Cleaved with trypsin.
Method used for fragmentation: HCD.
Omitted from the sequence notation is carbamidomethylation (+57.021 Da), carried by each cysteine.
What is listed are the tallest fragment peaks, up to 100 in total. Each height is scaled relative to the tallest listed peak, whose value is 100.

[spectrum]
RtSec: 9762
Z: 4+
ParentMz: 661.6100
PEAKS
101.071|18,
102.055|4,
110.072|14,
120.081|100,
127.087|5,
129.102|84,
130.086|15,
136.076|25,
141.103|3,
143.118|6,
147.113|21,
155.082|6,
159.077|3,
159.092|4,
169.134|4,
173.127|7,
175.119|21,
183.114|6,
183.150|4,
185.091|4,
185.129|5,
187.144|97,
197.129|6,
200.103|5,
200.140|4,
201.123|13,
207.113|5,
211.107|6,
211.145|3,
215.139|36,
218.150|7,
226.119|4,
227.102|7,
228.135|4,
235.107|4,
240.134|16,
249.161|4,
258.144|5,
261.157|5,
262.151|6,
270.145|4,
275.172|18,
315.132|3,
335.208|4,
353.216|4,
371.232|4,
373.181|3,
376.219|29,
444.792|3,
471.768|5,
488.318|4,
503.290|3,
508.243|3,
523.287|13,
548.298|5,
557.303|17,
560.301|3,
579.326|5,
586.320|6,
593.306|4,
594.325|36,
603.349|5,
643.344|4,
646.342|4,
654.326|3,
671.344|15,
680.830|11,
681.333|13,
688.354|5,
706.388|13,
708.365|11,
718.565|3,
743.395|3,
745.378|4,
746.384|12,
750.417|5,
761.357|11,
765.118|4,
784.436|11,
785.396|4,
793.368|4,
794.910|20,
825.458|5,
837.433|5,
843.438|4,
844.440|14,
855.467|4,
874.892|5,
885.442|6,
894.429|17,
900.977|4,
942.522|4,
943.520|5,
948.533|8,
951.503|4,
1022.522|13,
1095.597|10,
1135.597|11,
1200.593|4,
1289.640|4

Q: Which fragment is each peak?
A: 101.071 imm Q | 102.055 a1 | 120.081 imm F | 129.102 y1-H2O | 130.086 y1-NH3 | 136.076 imm Y | 147.113 y1 | 200.140 y2-H2O | 201.123 y2-NH3 | 218.150 y2 | 228.135 internal GVA | 240.134 b2-H2O | 258.144 b2 | 262.151 y5++ | 275.172 y3 | 353.216 b3-H2O | 371.232 b3 | 376.219 y4 | 523.287 y5 | 586.320 b5 | 594.325 y6 | 643.344 b6 | 745.378 y14++ | 750.417 y8 | 794.910 y15++ | 825.458 b8-H2O | 844.440 y16++ | 900.977 y17++ | 951.503 y18++ | 1200.593 y12-H2O

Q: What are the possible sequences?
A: EKLSQGVTLVVDRYAFSGVAFTGAK [almost certain]

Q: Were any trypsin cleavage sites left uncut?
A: Missed cleavages: 2; C-terminal to K2 and R13.